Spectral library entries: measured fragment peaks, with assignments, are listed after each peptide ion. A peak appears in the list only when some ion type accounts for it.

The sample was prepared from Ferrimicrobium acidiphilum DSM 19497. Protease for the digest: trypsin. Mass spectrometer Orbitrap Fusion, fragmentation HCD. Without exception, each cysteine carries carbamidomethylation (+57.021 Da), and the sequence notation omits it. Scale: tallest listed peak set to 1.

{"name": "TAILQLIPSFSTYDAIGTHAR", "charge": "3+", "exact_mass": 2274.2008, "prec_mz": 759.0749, "ions": [[173.091, 0.11, "b2"], [242.150, 0.15, "LQ internal"], [286.176, 0.24, "b3"], [355.234, 0.25, "ILQ internal"], [399.259, 0.08, "b4"], [468.319, 0.06, "ILQL internal"], [527.316, 0.06, "b5"], [541.284, 0.15, "y5"], [622.389, 0.06, "b6-H2O"], [640.403, 0.11, "b6"], [654.366, 0.06, "y6"], [713.344, 0.05, "y13++"], [725.406, 0.11, "y7"], [752.863, 0.06, "y14-H2O++"], [753.490, 0.05, "b7"], [761.869, 0.93, "y14++"], [762.370, 1.00, "y14++ 13C"], [818.411, 0.41, "y15++"], [840.436, 0.11, "y8"], [874.951, 0.08, "y16++"], [875.453, 0.10, "y16++ 13C"], [930.475, 0.17, "y17-NH3++"], [938.987, 0.11, "y17++"], [995.523, 0.08, "y18++"], [1003.500, 0.09, "y9"], [1104.539, 0.07, "y10"], [1191.574, 0.14, "y11"], [1425.678, 0.04, "y13"], [1522.727, 0.43, "y14"], [1523.726, 0.45, "y14 13C"], [1635.788, 0.04, "y15"]]}
Confidence in the match: 99%

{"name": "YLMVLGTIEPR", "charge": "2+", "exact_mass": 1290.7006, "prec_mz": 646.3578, "ions": [[136.076, 0.37, "Y immonium"], [231.117, 0.12, "MV internal"], [249.160, 0.51, "a2"], [272.172, 0.30, "y2"], [277.155, 0.61, "b2"], [408.196, 0.28, "b3"], [615.354, 0.13, "y5"], [672.371, 1.00, "y6"], [785.453, 0.90, "y7"], [884.525, 0.65, "y8"], [1015.564, 0.81, "y9"]]}
Confidence in the match: 99%

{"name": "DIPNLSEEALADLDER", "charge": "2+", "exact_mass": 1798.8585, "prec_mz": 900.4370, "ions": [[201.123, 0.05, "a2"], [212.103, 0.10, "PN internal"], [304.162, 0.07, "y2"], [325.187, 0.09, "IPN internal"], [412.220, 0.03, "a4"], [419.190, 0.03, "y3"], [440.215, 0.03, "b4"], [525.304, 0.01, "a5"], [532.273, 0.05, "y4"], [541.264, 0.03, "PNLSE internal"], [553.300, 0.04, "b5"], [647.302, 0.08, "y5"], [670.306, 0.04, "PNLSEE internal"], [718.338, 0.15, "y6"], [777.378, 0.07, "y14-H2O++"], [777.874, 0.11, "y14-NH3++"], [786.383, 1.00, "y14++"], [831.423, 0.11, "y7"], [891.927, 0.01, "precursor-NH3++"], [902.459, 0.12, "y8"], [969.454, 0.03, "b9"], [1031.500, 0.11, "y9"], [1082.540, 0.01, "b10"], [1142.530, 0.01, "y10-H2O"], [1153.578, 0.01, "b11"], [1160.542, 0.12, "y10"], [1229.561, 0.02, "y11-H2O"], [1247.576, 0.33, "y11"], [1268.601, 0.04, "b12"], [1360.658, 0.10, "y12"], [1474.699, 0.05, "y13"], [1571.754, 0.09, "y14"]]}
Confidence in the match: 99%